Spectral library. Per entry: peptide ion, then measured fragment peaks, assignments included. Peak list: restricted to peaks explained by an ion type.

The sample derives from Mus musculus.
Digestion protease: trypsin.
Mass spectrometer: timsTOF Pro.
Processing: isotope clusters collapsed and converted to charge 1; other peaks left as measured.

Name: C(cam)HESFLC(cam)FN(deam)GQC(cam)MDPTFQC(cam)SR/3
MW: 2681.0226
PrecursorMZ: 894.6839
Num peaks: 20
422.174 37 y3
439.209 14 y7-18(2+)
448.206 12 y7(2+)
461.146 13 N(deam)GQC(cam) internal
514.175 10 b4
627.235 12 b10(2+)
643.220 17 b5-18
651.264 12 y10(2+)
661.231 35 b5
682.763 18 b11-17(2+)
715.294 34 y11(2+)
746.332 33 a6
774.325 58 b6
984.866 13 b16-17(2+)
1010.432 100 y8
1081.433 46 b8
1196.454 6 b9
1381.525 5 b11
1541.561 74 b12
1748.701 42 y14
Confidence: almost certain

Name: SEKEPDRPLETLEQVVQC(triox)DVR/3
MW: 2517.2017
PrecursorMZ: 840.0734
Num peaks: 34
274.185 1 y2
389.213 12 y3
456.208 1 b4-18
474.215 4 b4
526.771 3 b9(2+)
540.211 9 y4
562.253 3 y9(2+)
633.315 2 b11-17(2+)
650.253 7 y5-18
668.265 9 y5
686.296 3 b6
698.356 5 b12(2+)
767.330 28 y6
826.912 4 b14(2+)
842.404 4 b7
866.404 4 y7
867.436 3 b15-18(2+)
916.980 1 y15(2+)
925.984 3 b16(2+)
974.478 3 y16(2+)
977.440 5 y8-17
990.003 14 b17(2+)
994.461 7 y8
1105.483 2 y9-18
1163.526 2 b20-18(2+)
1164.549 1 b10-17
1181.580 9 b10
1524.764 9 b13
1635.818 4 b14-17
1751.881 30 b15
2044.994 15 y17
2130.012 5 b18
2245.018 6 b19
2518.212 100 p
Confidence: highly likely